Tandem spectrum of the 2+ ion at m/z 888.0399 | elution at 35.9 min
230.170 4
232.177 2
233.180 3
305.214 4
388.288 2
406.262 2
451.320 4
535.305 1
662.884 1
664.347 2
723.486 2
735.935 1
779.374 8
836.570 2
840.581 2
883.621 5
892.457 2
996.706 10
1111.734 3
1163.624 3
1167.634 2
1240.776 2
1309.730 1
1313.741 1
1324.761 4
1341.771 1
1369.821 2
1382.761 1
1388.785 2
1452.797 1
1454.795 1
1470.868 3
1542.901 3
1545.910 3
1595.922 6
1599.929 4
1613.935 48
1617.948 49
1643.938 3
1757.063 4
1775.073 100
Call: [+304.2071]-TEEDIK[+304.2071]K[+304.2071]
Assignment confidence: 50%
Alternative assignments: [+304.2071]-TEEDLK[+304.2071]K[+304.2071] (confidence 50%)
Precursor neutral mass: 1774.065 Da
Peak annotations for the leading candidate: {"305.21": "whole tag", "406.26": "b1", "451.32": "y1", "535.31": "b2", "662.88": "b6++", "664.35": "b3", "779.37": "b4", "883.62": "y2", "892.46": "b5", "996.71": "y3", "1111.73": "y4", "1240.78": "y5", "1324.76": "b6", "1369.82": "y6", "1775.07": "precursor"}

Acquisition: The sample was prepared from Rattus norvegicus. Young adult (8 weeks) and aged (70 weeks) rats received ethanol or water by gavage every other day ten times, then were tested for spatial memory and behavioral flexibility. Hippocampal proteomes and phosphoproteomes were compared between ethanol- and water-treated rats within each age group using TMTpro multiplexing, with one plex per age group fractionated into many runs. The sample: material: hippocampus; time: aged (70 weeks old at start); tmt mix: ethanol gavage and water gavage rats; fraction: 23. The sample was digested using trypsin. MS used: Q Exactive HF.